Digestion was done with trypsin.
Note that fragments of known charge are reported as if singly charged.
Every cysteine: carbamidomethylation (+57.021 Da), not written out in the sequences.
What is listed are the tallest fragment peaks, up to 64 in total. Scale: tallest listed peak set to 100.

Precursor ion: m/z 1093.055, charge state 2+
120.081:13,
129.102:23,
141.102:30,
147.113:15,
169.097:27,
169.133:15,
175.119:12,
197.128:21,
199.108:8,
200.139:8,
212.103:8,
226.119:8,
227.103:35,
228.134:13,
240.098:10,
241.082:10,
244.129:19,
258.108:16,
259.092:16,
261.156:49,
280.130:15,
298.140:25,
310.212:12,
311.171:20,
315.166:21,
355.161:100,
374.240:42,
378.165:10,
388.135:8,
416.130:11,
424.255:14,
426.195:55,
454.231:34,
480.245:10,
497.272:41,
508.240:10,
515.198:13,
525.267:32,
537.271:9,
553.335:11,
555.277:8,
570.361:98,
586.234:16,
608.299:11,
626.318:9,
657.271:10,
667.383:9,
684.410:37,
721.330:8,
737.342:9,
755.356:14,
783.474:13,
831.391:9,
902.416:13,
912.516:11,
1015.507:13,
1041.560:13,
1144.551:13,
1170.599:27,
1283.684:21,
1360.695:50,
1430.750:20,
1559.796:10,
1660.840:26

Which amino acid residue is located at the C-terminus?
Lysine [K].

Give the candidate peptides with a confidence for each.
1) APEQVTEFIEEEVNPVLNK (99%)

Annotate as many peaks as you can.
- imm. F, 120.081
- y1-H2O, 129.102
- a2, 141.102
- y1, 147.113
- b2, 169.097
- internal PV-CO, 169.133
- internal PV, 197.128
- internal PE-CO, 199.108
- internal QV-CO, 200.139
- internal NP, 212.103
- internal PE, 227.103
- internal QV, 228.134
- internal EQ-H2O, 240.098
- internal EE-H2O, 241.082
- y2-NH3, 244.129
- internal EQ, 258.108
- internal EE, 259.092
- y2, 261.156
- b3-H2O, 280.130
- b3, 298.140
- internal PVL, 310.212
- internal VNP, 311.171
- internal PEQ, 355.161
- y3, 374.240
- internal TEF, 378.165
- internal EEE, 388.135
- internal NPVL, 424.255
- b4, 426.195
- internal PEQV, 454.231
- a5, 497.272
- b5-NH3, 508.240
- b5, 525.267
- y5-NH3, 553.335
- internal PEQVT, 555.277
- y5, 570.361
- b6-H2O, 608.299
- b6, 626.318
- y6-NH3, 667.383
- y6, 684.410
- b7-H2O, 737.342
- b7, 755.356
- y7, 783.474
- y8, 912.516
- b9, 1015.507
- y9, 1041.560
- b10, 1144.551
- y10, 1170.599
- y11, 1283.684
- y12, 1430.750
- y13, 1559.796
- y14, 1660.840

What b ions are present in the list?
b2, b3, b4, b5, b6, b7, b9 and b10.

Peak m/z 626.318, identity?
Assignment for m/z 626.318: b6, i.e. the first 6 residues (APEQVT), charge 1+.

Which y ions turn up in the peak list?
y1, y2, y3, y5, y6, y7, y8, y9, y10, y11, y12, y13 and y14.

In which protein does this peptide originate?
Adenylosuccinate lyase (LOC118264822, A0A9R0EGT9, Spodoptera frugiperda), residues 458 to 476; the same sequence is also encoded elsewhere (other genes: 1).